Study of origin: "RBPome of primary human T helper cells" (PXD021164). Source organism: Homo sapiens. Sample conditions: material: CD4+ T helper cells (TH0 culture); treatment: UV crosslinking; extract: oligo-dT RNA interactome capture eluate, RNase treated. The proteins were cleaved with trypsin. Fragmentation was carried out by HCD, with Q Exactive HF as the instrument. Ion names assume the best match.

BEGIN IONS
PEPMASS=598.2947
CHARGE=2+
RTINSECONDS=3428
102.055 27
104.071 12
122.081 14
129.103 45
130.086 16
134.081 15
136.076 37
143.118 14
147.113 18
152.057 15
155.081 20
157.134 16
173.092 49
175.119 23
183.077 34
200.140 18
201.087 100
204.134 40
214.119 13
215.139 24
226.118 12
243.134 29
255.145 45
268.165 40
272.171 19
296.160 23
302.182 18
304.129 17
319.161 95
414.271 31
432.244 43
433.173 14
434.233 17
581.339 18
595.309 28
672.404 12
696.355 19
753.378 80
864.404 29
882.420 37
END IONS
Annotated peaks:
147.113: y1
319.161: y2
432.244: y3
595.309: y4
696.355: y5
753.378: y6
882.420: y7
201.087: b2
129.103: y1-H2O
130.086: y1-NH3
864.404: y7-H2O
183.077: b2-H2O
296.160: b3-H2O
102.055: a1
173.092: a2
215.139: int(IE-CO)
243.134: int(IE)
136.076: imm. Y
Proposed peptide: EAIEGTYID[Carbamidomethyl]K - 75%
Measured neutral mass: 1194.575 Da